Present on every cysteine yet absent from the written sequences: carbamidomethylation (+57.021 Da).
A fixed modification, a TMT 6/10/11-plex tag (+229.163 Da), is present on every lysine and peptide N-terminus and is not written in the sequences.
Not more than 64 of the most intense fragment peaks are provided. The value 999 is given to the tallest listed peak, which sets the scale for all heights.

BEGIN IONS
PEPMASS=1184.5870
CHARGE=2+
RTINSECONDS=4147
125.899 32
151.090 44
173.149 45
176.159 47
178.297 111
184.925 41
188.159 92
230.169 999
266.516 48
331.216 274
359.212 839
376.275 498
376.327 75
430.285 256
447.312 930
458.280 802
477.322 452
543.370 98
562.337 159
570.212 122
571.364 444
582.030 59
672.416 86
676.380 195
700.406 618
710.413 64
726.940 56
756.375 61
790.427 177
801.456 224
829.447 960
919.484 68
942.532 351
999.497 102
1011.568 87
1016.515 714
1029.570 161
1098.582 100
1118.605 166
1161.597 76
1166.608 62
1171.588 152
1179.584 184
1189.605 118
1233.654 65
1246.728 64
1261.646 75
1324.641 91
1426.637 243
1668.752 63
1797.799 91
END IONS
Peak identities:
* 230.169 = whole tag
* 331.216 = a1
* 359.212 = b1
* 376.275 = y1
* 430.285 = a2
* 447.312 = y2
* 458.280 = b2
* 543.370 = a3
* 562.337 = y3
* 570.212 = int(PENND)
* 571.364 = b3
* 676.380 = y4
* 700.406 = b4
* 790.427 = y5
* 801.456 = a5
* 829.447 = b5
* 942.532 = b6
* 999.497 = y7-NH3
* 1016.515 = y7
* 1029.570 = b7
* 1161.597 = a8
* 1171.588 = b8-H2O
* 1179.584 = y8
* 1189.605 = b8
* 1426.637 = y10
* 1668.752 = y12
* 1797.799 = y13
Peptide: EVLEEISCYPENNDAK
Certainty: confident, 99%
Modifications: only the fixed ones; Theoretical neutral mass: 2367.1670 Da; Matched intensity: 82%; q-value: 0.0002; Precursor neutral mass: 2367.159 Da; Order not shown by the fragments: P10-E11

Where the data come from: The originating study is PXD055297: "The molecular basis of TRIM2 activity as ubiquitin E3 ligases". The study's record names Homo sapiens and Mus musculus. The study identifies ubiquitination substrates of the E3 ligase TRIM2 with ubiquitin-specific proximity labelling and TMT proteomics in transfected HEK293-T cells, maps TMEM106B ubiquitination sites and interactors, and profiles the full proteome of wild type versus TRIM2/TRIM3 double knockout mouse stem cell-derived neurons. Sample conditions: method: TMT isobaric labelling, high pH reversed-phase fractionation, nanoLC-MS/MS DDA; fraction: fraction 7. Protease: trypsin. Note that fragmentation was by HCD.